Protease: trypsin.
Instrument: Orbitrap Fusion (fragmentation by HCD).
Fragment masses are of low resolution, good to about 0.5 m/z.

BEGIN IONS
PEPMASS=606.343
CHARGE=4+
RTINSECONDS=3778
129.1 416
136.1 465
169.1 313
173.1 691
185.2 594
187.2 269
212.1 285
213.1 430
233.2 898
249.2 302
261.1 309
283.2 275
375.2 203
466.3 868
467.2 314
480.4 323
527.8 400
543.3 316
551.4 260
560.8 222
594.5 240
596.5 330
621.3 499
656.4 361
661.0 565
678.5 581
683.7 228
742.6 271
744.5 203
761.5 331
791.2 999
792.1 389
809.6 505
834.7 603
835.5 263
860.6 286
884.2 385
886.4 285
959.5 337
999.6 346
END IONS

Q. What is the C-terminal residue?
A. Arginine (R).

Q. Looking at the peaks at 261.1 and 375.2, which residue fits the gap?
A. Here the gap is 114.1, a match for asparagine (N) with its residue mass of 114.0.

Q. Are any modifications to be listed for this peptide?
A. No modifications to list.

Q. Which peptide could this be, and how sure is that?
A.
1. FINPAIVSPYEAGILDKKPPPR (99%)

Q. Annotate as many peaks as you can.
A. Y immonium 136.1 | y3²⁺ 185.2 | a2 233.2 | b2 261.1 | b3 375.2 | y4 466.3 | y4+i 467.2 | y14³⁺ 527.8 | b5 543.3 | y10²⁺ 560.8 | y5 594.5 | y11²⁺ 596.5 | b6 656.4 | y12²⁺ 661.0 | y19³⁺ 683.7 | y13²⁺ 742.6 | y14²⁺ 791.2 | y15²⁺ 834.7 | y16²⁺ 884.2

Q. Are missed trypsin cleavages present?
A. The number of missed sites is 1: after K17.

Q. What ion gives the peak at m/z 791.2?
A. At m/z 791.2 the ion is y14²⁺, which denotes the last 14 residues (PYEAGILDKKPPPR), charge 2+.